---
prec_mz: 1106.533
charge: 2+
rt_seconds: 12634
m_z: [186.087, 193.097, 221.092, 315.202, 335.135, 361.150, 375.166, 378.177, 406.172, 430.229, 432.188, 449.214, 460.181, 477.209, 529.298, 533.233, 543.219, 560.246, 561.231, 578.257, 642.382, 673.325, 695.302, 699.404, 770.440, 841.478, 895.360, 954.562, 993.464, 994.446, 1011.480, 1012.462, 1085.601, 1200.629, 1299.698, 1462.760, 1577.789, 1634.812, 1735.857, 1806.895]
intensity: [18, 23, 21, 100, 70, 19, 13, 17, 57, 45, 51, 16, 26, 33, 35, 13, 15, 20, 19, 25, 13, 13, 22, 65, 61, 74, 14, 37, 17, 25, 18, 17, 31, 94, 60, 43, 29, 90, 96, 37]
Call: GYNAATGDYVDMLAAGIVDPAK, probability 0.99
Modified residues: none
Elemental formula: C97H150N24O33S
Share of listed intensity explained: 85%
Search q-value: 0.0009
Measured neutral mass: 2211.051 Da
Residues the ladder does not order: G1-Y2, P20-K22
Assigned peaks:
y3+: 315.202
y17+: 1735.857
y12+: 1200.629
y16+: 1634.812
y9+: 841.478
b3+: 335.135
y7+: 699.404
y8+: 770.440
y13+: 1299.698
b4+: 406.172
y4+: 430.229
y14+: 1462.760
y18+: 1806.895
y10+: 954.562
y5+: 529.298
b5+: 477.209
y11+: 1085.601
y15+: 1577.789
b5-NH3+: 460.181
b6+: 578.257
a2+: 193.097
b2+: 221.092
b6-H2O+: 560.246
b6-NH3+: 561.231
internal-NA: 186.087
a4+: 378.177
a5+: 449.214
b9-H2O+: 895.360
y6+: 642.382

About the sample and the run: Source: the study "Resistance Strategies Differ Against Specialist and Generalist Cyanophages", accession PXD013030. Sample conditions: organism: Synechococcus; treatment: cyanophage infection. Digested with trypsin. MS instrument: Q Exactive | fragmentation: HCD.